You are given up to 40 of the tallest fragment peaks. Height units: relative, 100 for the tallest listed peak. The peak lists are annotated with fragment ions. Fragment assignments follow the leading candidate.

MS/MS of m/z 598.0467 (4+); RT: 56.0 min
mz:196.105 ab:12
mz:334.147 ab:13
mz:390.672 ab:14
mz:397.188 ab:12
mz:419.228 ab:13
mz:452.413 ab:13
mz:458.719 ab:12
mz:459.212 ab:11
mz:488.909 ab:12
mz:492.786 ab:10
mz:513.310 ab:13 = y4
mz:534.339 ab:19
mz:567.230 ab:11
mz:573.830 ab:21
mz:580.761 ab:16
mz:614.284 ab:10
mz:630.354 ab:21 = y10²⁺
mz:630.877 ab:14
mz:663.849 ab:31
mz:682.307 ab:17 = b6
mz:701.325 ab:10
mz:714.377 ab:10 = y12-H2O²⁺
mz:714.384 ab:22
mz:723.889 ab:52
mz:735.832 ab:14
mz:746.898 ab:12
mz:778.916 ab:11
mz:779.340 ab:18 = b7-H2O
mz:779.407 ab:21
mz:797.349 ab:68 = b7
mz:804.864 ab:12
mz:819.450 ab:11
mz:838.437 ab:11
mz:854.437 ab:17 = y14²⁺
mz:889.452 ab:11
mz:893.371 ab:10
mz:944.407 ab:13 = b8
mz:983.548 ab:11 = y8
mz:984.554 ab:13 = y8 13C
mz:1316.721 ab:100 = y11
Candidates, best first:
  DKSFGFDFEGIYDEIITHKK (90%)
Modified residues: none
Calculated mass: 2388.1638 Da
Mass error: -2.5 ppm
Matched intensity: 41%
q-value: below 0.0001
Residues the ladder does not order: D1-F6, I11-Y12, D13-I16, T17-K20

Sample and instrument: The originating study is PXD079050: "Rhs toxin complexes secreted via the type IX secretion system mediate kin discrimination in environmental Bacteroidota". The sample originates from Chryseobacterium nematophagum. Conditions of this sample: material: culture supernatant (secreted proteins); genotype: wild type; time: overnight culture; extract: TCA precipitation. The digest was prepared with trypsin. What were the spectra measured on? timsTOF HT.